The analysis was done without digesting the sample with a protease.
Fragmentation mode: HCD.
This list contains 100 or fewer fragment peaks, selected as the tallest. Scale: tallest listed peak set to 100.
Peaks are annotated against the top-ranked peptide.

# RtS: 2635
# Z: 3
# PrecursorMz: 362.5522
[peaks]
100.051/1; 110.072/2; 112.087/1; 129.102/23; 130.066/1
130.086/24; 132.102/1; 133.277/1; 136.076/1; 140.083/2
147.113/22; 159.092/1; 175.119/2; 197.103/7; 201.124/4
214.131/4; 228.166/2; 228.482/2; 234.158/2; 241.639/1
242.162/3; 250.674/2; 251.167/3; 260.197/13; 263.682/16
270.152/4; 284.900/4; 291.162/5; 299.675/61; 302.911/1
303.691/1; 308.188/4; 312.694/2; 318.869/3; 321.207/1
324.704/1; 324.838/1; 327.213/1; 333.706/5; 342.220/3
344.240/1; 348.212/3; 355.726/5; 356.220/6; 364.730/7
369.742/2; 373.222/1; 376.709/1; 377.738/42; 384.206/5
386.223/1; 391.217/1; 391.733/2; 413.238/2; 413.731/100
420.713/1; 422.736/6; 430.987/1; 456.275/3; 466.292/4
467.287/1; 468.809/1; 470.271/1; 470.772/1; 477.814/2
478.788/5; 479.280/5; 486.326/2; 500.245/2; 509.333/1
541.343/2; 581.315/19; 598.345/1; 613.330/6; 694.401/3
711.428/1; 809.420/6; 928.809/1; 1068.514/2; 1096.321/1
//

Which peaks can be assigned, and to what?
413.731 = b7(2+), 299.675 = b5(2+), 130.086 = y1-NH3, 129.102 = y1-H2O, 147.113 = y1, 581.315 = b5-NH3, 260.197 = y2, 197.103 = b2-NH3, 356.220 = b6(2+), 809.420 = b7-NH3, 291.162 = b5-NH3(2+), 466.292 = b4-NH3, 214.131 = b2, 242.162 = b4(2+), 694.401 = b6-NH3, 500.245 = int RDID, 112.087 = R-NH3 immonium, 470.772 = b8(2+) isotope, 598.345 = b5, 327.213 = b3, 470.271 = b8(2+), 711.428 = b6

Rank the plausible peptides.
GRIRDIDLK
How sure: confident

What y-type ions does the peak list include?
y1 and y2.

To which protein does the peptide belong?
Serine/arginine-rich splicing factor 5 (SRSF5, Q13243), residues 28 to 36.

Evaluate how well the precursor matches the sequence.
Since the calculated m/z is 362.5524, the error works out to -0.5 ppm.

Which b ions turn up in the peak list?
b2, b3, b4, b5, b6, b7 and b8.